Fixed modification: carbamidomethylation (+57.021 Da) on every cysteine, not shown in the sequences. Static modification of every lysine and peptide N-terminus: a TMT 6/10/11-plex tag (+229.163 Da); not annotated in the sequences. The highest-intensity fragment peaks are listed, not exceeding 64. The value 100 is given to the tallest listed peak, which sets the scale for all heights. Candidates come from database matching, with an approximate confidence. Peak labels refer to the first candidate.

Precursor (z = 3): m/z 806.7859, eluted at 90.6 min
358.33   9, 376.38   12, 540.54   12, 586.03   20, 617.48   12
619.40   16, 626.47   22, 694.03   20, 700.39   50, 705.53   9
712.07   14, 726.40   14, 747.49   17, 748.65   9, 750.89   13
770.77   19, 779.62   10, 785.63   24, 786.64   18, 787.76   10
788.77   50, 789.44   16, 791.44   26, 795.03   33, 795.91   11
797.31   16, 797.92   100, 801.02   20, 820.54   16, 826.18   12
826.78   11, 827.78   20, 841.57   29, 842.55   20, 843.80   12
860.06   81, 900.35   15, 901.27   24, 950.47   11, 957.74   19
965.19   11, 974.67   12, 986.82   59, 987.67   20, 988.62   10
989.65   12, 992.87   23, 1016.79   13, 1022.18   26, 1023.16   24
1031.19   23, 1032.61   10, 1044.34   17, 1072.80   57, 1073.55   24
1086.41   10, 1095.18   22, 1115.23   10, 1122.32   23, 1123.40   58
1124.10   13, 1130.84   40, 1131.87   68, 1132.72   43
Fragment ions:
860.06  y11^2+
700.39  b4
1022.18  b14^2+ or y14-H2O^2+
1031.19  y14^2+
694.03  b8^2+
586.03  b6^2+
801.02  p-H2O^3+
957.74  b13^2+
619.40  y3
750.89  b9^2+
974.67  y13^2+
376.38  y1
1032.61  y7
358.33  b1 or y1-H2O
Suggested sequence: QINDLKSENDALNEK
Certainty: confident, 99%
Alternatives: none found
Formula: C95[13C]12H179N24[15N]3O35
Precursor error: -0.5 ppm
Bond coverage: 9 of 14
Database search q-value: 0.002
Protein: Microtubule-associated tumor suppressor 1 (MTUS1, Q9ULD2)
Taxon: Homo sapiens
Observed mass: 2417.336 Da
Residues whose order the peaks leave open: N3-D4, L5-K6, S7-E8, D10-L12

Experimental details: Sample: Homo sapiens. Digestion of the proteins employed trypsin. Instrument: Orbitrap Fusion Lumos, CID. Fragments were measured at unit resolution, so match them within 0.5 m/z.